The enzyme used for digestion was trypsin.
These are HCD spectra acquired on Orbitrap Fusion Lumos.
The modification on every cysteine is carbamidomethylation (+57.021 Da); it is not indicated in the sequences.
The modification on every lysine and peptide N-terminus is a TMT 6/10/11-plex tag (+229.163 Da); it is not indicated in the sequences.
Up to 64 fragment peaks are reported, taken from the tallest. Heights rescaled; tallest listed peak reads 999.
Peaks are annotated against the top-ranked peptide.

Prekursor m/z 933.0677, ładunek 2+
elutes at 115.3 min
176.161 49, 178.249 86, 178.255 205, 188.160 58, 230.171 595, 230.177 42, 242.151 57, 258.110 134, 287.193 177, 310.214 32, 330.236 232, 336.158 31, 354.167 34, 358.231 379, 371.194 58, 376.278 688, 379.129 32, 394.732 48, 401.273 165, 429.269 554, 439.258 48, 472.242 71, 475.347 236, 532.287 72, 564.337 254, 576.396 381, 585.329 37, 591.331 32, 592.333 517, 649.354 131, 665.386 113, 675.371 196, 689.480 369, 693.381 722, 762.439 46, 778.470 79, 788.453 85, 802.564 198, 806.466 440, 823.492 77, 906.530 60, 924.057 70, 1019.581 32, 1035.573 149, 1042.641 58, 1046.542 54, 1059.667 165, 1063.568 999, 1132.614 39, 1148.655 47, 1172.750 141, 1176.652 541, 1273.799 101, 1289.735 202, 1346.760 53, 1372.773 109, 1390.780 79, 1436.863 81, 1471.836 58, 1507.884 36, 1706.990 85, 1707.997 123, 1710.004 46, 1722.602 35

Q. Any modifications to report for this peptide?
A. No, none to report.

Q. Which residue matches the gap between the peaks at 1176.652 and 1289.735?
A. Between the peaks lies a gap of 113.083, matching leucine or isoleucine (L/I), for which the residue mass is 113.084.

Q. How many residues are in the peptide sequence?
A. Length: 13 residues.

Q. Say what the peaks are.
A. y1 at 376.278, y2 at 475.347, y3 at 576.396, y4 at 689.480, y5 at 802.564, y7 at 1059.667, y8 at 1172.750, y9 at 1273.799, y10 at 1436.863, b1 at 287.193, b2 at 358.231, b3 at 429.269, b4 at 592.333, b5 at 693.381, b6 at 806.466, b8 at 1063.568, b9 at 1176.652, b10 at 1289.735, b11 at 1390.780, y7-NH3 at 1042.641, b5-H2O at 675.371, b6-H2O at 788.453, b8-NH3 at 1046.542, b11-H2O at 1372.773, b12-H2O at 1471.836, a2 at 330.236, a3 at 401.273, a4 at 564.337, a5 at 665.386, a6 at 778.470, a8 at 1035.573, a9 at 1148.655, prec-H2O++ at 924.057, int LQ at 242.151, int QE at 258.110, int AYT at 336.158, int LQE at 371.194, int TLQE at 472.242, tag ion at 230.171

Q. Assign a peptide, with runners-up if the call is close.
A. GAAYTLQEILTVK
Conf.: near certain
Next best: none found

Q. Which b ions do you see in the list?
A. b1, b2, b3, b4, b5, b6, b8, b9, b10 and b11.

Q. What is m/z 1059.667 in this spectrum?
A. At m/z 1059.667 the ion is y7, which denotes the last 7 residues (QEILTVK), charge 1+.